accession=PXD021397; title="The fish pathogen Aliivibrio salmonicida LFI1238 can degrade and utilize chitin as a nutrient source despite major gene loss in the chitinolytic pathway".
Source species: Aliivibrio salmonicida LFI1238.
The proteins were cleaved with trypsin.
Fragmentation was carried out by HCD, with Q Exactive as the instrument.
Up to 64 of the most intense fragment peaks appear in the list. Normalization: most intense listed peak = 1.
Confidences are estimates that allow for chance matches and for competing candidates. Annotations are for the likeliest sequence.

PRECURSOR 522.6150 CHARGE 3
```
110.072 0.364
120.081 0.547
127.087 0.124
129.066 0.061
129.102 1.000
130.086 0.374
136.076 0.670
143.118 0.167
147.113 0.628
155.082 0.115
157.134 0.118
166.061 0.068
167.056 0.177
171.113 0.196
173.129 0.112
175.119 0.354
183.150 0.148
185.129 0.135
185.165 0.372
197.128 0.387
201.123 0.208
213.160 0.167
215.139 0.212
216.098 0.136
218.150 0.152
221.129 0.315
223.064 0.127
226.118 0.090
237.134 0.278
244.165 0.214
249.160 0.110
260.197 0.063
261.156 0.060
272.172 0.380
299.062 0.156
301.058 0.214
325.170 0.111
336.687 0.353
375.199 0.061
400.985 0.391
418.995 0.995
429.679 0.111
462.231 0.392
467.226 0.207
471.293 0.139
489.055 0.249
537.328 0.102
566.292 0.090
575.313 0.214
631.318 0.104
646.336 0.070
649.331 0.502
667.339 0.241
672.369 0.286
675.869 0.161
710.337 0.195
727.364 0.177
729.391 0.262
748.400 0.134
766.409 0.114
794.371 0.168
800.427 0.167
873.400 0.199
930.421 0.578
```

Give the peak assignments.
110.07 immonium H, 129.10 y_1-H2O, 130.09 y_1-NH3, 147.11 y_1, 226.12 AGP internal, 237.13 b_2, 261.16 y_2, 325.17 b_6-H2O++, 336.69 y_6++, 375.20 y_3, 462.23 y_4, 467.23 b_4, 566.29 b_5, 575.31 y_5, 649.33 b_6-H2O, 667.34 b_6, 672.37 y_6, 729.39 y_7, 748.40 b_7-H2O, 766.41 b_7, 800.43 y_8

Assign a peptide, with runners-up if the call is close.
VHTEVTVAGPLSNNK
Certainty: 99%

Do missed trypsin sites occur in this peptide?
None were missed.

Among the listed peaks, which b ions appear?
b2, b4, b5, b6 and b7.

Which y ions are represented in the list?
y1, y2, y3, y4, y5, y6, y7 and y8.

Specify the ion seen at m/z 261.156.
The peak at m/z 261.156 is y_2: the last 2 residues (NK), charge 1+.